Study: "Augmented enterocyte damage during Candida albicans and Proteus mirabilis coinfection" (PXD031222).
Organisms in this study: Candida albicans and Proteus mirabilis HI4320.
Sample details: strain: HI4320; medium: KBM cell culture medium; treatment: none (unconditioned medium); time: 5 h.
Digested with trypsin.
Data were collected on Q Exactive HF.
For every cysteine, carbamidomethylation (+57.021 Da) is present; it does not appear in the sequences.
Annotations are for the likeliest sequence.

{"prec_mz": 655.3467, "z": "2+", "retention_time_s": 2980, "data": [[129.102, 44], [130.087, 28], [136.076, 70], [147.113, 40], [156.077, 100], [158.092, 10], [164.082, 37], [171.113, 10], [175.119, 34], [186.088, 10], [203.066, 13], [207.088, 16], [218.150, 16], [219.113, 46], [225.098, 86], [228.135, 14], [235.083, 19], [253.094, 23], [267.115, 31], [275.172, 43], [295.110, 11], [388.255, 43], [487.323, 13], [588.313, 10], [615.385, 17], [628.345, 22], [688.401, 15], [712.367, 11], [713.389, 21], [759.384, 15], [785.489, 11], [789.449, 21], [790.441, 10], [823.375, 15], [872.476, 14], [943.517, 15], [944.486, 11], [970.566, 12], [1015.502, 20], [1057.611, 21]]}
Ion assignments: 147.11 y1 +K | 218.15 y2 +A | 275.17 y3 +G | 388.26 y4 +L | 487.32 y5 +V | 615.39 y7 +GA | 785.49 y9 +GI | 970.57 y12 +GGA | 1057.61 y13 +S | 253.09 b2 +N(+0.98)H | 823.38 b10 | 129.10 y1-H2O | 130.09 y1-NH3 | 235.08 b2-H2O | 225.10 a2 | 186.09 GGA internal | 228.14 GIG internal
Proposed peptide: N(+0.98)HSGGAGIGAVLGAK
Reliability: very high
Modifications: deamidation on N1
Matched intensity: 45%
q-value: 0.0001
Source protein: Aldehyde ferredoxin oxidoreductase (PMI0069, B4EU06)
Position in protein: 181-195
Observed mass: 1308.679 Da
Order taken from the database: N1-H2, G4-A6, G7-I8, G9-A10